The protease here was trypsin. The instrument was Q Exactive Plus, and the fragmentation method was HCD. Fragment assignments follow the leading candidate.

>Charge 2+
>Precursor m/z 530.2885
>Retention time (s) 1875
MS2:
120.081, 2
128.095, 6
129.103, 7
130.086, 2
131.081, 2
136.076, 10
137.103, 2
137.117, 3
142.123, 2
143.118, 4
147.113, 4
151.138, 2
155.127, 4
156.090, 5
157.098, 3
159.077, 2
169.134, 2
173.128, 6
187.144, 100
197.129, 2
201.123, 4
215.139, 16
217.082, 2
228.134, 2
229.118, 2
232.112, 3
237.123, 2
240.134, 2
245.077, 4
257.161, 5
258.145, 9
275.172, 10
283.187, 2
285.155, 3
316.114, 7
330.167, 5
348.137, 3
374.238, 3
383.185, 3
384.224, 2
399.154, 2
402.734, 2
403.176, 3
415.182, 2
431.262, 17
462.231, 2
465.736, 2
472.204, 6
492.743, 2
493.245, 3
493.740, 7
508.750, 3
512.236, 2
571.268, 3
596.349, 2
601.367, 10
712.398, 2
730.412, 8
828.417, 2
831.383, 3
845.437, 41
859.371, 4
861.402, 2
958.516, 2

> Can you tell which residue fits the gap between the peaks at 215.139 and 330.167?
A gap of 115.028 fits aspartate (D), residue mass 115.027.

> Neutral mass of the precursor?
Using (m/z − 1.00728) × 2, the mass is 1058.562 Da.

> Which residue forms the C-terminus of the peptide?
Lysine, symbol K.

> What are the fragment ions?
a2 187.14 | y8 845.44 | y4 431.26 | b2 215.14 | y2 275.17 | y6 601.37 | y2-17 258.15 | y7 730.41 | DEA internal 316.11 | y1-18 129.10 | y2-18 257.16 | b3 330.17 | DE internal 245.08 | y1 147.11 | LD-28 internal 201.12 | VG internal 157.10 | y3 374.24 | GVQ internal 285.16 | y8-17 828.42 | VQ internal 228.13 | DEAV internal 415.18 | LD internal 229.12 | y1-17 130.09 | y7-18 712.40 | DE-28 internal 217.08 | y9 958.52 | b5-18 512.24 | b2-18 197.13 | VGVQ internal 384.22

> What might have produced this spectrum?
TLDEAVGVQK
Chance of being right: 0.99

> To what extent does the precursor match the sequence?
The calculated m/z equals 530.2877; accordingly, the error equals +1.6 ppm.